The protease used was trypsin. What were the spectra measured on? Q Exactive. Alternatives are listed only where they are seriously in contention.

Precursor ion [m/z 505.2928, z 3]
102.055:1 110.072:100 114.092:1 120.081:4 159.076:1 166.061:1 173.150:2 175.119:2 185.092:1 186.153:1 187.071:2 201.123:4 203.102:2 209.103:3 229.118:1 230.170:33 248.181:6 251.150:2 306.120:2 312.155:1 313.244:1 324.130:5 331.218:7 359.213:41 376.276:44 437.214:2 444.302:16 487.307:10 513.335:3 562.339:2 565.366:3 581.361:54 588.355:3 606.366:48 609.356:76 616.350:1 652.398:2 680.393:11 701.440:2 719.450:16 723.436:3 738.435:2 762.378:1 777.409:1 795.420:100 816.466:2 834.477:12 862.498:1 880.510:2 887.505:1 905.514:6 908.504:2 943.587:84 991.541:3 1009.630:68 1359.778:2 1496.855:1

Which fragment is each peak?
y1 +K[TMT6plex] = 376.28, y3 +TE = 606.37, y4 +L = 719.45, y5 +D = 834.48, y6 +A = 905.51, b1 +[TMT6plex]-E = 359.21, b3 +IH = 609.36, b4 +A = 680.39, b5 +D = 795.42, b6 +L = 908.50, y2-H2O = 487.31, y3-H2O = 588.36, y4-H2O = 701.44, y5-H2O = 816.47, y6-H2O = 887.51, b5-H2O = 777.41, b7-H2O = 991.54, a1 = 331.22, a2 = 444.30, a3 = 581.36, a4 = 652.40, a6 = 880.51, int. AD-CO = 159.08, int. AD = 187.07, int. DL-CO = 201.12, int. HA = 209.10, int. DL = 229.12, int. IH = 251.15, int. HAD = 324.13, int. IHAD = 437.21, imm E = 102.06, imm H = 110.07, tag ion = 230.17

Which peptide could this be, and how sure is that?
- [TMT6plex]-EIHADLTEK[TMT6plex] (99%)

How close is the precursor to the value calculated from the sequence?
The expected m/z is 505.2924, making the error +0.8 ppm.

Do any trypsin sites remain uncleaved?
No, none.

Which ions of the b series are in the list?
b1, b3, b4, b5 and b6.